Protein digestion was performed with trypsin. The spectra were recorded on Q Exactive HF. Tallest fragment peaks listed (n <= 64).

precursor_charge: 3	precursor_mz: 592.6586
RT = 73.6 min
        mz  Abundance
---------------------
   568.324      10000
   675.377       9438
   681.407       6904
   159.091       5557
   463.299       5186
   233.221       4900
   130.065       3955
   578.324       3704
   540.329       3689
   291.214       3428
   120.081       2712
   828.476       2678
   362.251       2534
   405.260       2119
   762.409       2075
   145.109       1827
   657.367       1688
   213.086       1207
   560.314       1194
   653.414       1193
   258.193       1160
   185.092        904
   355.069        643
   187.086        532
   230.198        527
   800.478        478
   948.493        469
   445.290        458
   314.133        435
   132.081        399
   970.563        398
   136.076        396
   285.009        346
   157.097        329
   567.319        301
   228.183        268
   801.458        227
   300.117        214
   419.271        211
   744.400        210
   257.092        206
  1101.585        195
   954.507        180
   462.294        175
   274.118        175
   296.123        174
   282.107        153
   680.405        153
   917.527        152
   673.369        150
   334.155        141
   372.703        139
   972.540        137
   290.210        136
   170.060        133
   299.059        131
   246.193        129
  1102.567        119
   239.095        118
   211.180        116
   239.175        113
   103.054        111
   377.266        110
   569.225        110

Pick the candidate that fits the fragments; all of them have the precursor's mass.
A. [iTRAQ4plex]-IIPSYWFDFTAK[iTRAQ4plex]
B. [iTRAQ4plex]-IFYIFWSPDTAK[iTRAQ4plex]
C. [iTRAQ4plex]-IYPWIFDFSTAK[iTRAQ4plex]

[iTRAQ4plex]-IFYIFWSPDTAK[iTRAQ4plex], option B.

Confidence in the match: firm, 99%
Marked peaks: b3 at 568.324 | y5 at 675.377 | b4 at 681.407 | imm W at 159.091 | y3 at 463.299 | y4 at 578.324 | a3 at 540.329 | y1 at 291.214 | imm F at 120.081 | b5 at 828.476 | y2 at 362.251 | b2 at 405.260 | y6 at 762.409 | intact tag at 145.109 | y5-H2O at 657.367 | int PD at 213.086 | y4-H2O at 560.314 | a4 at 653.414 | b1 at 258.193 | int SP at 185.092 | a1 at 230.198 | a5 at 800.478 | y7 at 948.493 | y3-H2O at 445.290 | int PDT at 314.133 | imm Y at 136.076 | int SP-CO at 157.097 | int SPD at 300.117 | y6-H2O at 744.400 | b7 at 1101.585 | int WS at 274.118 | int PDT-H2O at 296.123 | int SPD-H2O at 282.107 | int FW at 334.155 | y6-H2O 2+ at 372.703 | a2 at 377.266